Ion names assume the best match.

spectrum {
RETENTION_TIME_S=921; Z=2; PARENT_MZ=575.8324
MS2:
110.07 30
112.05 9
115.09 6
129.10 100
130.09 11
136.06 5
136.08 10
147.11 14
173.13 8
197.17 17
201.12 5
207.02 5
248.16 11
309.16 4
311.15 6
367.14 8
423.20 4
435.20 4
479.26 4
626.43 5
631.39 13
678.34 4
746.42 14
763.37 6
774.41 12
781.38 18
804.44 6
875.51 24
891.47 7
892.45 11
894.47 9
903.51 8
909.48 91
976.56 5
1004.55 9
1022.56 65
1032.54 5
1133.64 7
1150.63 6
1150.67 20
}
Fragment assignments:
y1	147.11
y2	248.16
y5	631.39
y6	746.42
y7	909.48
y8	1022.56
b6	804.44
b7	903.51
b8	1004.55
y1-H2O	129.10
y1-NH3	130.09
y7-H2O	891.47
y7-NH3	892.45
a7	875.51
a8	976.56
int VT-CO	173.13
int VT	201.12
int YDR	435.20
imm Y	136.08
Proposed sequence: KIYDRQVTK
Estimated probability: 99%
Molecular formula: C51H87N15O15; Calculated monoisotopic mass: 1149.6506 Da; Observed mass: 1149.650 Da; Order not shown by the fragments: R5-Q6

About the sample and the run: The sample was obtained from Homo sapiens. Sample conditions: material: lung tumor tissue; clinical group: non-small cell lung carcinoma; extract: MHC class I immunoprecipitation (W6/32), eluted peptides. The experiment did not involve protease digestion of the sample. The instrument was orbitrap.